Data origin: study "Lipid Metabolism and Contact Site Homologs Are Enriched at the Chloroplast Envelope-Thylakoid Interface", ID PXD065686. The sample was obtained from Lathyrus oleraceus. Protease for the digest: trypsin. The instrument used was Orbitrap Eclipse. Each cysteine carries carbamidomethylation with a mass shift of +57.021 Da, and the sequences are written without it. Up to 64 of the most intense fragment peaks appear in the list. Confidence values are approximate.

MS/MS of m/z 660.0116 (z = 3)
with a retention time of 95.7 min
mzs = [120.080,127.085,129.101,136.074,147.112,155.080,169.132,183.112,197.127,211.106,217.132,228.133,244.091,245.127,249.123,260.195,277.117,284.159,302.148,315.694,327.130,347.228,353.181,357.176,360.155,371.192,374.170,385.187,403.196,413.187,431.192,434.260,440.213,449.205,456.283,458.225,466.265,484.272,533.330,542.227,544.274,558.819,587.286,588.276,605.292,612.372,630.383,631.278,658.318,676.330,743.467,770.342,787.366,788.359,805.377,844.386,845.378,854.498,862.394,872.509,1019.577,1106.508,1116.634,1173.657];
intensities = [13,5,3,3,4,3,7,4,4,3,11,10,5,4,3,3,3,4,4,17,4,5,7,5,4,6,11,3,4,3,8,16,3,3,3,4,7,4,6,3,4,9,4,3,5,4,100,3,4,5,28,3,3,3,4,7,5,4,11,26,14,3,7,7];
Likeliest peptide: LNETFAEGPFELPVSSIK, 99%
Mods: none
Calculated mass: 1977.0095 Da
Bond coverage: 16 of 17
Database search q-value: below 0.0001
Neutral mass: 1977.013 Da
What each peak is:
| m/z | ion |
|---|---|
| 120.080 | imm. F |
| 127.085 | int(GP-CO) |
| 129.101 | y1-H2O |
| 147.112 | y1 |
| 155.080 | int(GP) |
| 169.132 | int(PV-CO) |
| 197.127 | int(PV) |
| 211.106 | b2-NH3 |
| 217.132 | int(PF-CO) |
| 228.133 | b2 |
| 244.091 | int(NE) |
| 245.127 | int(PF) |
| 249.123 | int(TF) |
| 260.195 | y2 |
| 277.117 | int(FE) |
| 284.159 | int(PVS) |
| 302.148 | int(GPF) |
| 315.694 | y6++ |
| 347.228 | y3 |
| 357.176 | b3 |
| 371.192 | int(PVSS) |
| 374.170 | int(PFE) |
| 431.192 | int(EGPF) |
| 434.260 | y4 |
| 440.213 | b4-H2O |
| 449.205 | int(ETFA) |
| 458.225 | b4 |
| 533.330 | y5 |
| 558.819 | y10++ |
| 587.286 | b5-H2O |
| 605.292 | b5 |
| 612.372 | y6-H2O |
| 630.383 | y6 |
| 658.318 | b6-H2O |
| 676.330 | b6 |
| 743.467 | y7 |
| 787.366 | b7-H2O |
| 805.377 | b7 |
| 844.386 | b8-H2O |
| 854.498 | y8-H2O |
| 862.394 | b8 |
| 872.509 | y8 |
| 1019.577 | y9 |
| 1106.508 | b10 |
| 1116.634 | y10 |
| 1173.657 | y11 |